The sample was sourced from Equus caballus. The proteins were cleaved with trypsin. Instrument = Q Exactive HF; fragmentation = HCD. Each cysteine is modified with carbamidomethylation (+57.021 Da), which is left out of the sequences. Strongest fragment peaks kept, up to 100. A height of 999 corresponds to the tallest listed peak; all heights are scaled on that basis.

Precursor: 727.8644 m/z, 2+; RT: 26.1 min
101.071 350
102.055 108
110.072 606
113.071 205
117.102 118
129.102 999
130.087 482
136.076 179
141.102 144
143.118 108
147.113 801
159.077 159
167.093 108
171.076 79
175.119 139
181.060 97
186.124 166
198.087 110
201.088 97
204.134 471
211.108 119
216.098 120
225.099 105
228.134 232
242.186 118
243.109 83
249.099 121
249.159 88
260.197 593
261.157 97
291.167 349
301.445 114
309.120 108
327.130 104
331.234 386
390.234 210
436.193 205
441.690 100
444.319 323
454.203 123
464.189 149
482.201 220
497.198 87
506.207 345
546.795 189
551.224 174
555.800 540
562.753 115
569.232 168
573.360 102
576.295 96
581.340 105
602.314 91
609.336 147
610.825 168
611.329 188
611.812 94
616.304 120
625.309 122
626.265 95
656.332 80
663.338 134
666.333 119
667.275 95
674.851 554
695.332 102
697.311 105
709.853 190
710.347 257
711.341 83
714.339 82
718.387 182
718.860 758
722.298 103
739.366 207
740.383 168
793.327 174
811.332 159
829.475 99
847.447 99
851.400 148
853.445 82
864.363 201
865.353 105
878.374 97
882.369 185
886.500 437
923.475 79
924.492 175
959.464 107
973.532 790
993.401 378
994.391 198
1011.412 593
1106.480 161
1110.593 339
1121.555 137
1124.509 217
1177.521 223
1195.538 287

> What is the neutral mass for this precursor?
A neutral mass of 1453.714 Da follows from (m/z − 1.00728) × 2.

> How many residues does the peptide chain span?
Residue count: 14.

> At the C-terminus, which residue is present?
K = lysine.

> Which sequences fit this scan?
ESQHSGNAAELALK
Probability correct: 99%

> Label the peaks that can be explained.
129.102 -> y(1)-H2O+, 147.113 -> y(1)+, 973.532 -> y(10)+, 718.860 -> precursor-H2O++, 110.072 -> Imm-H, 260.197 -> y(2)+, 1011.412 -> b(10)+, 555.800 -> y(11)++, 130.087 -> y(1)-NH3+, 886.500 -> y(9)+, 331.234 -> y(3)+, 993.401 -> b(10)-H2O+, 101.071 -> Imm-Q, 506.207 -> b(10)++, 1110.593 -> y(11)+, 444.319 -> y(4)+, 1195.538 -> b(12)+, 1177.521 -> b(12)-H2O+, 482.201 -> b(4)+, 864.363 -> b(9)-H2O+, 994.391 -> b(10)-NH3+, 546.795 -> y(11)-H2O++, 611.329 -> y(12)-H2O++ 13C, 882.369 -> b(9)+, 551.224 -> b(5)-H2O+, 793.327 -> b(8)-H2O+, 569.232 -> b(5)+, 610.825 -> y(12)-H2O++, 1106.480 -> b(11)-H2O+, 811.332 -> b(8)+, 464.189 -> b(4)-H2O+, 663.338 -> y(13)++, 454.203 -> a(4)+, 216.098 -> internal SQ, 242.186 -> y(2)-H2O+, 562.753 -> b(11)++, 198.087 -> internal SQ-H2O, 102.055 -> a(1)+, 225.099 -> internal HS, 327.130 -> b(3)-H2O+, 573.360 -> y(5)+, 441.690 -> b(9)++, 829.475 -> y(8)+, 201.088 -> internal AE, 243.109 -> internal GNA

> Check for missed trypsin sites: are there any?
Zero.

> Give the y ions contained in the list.
y1, y2, y3, y4, y5, y8, y9, y10, y11 and y13.

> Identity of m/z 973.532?
It is y(10)+ at m/z 973.532: the last 10 residues (SGNAAELALK), charge 1+.

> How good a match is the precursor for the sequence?
Error -1.3 ppm vs. calculated m/z 727.8653.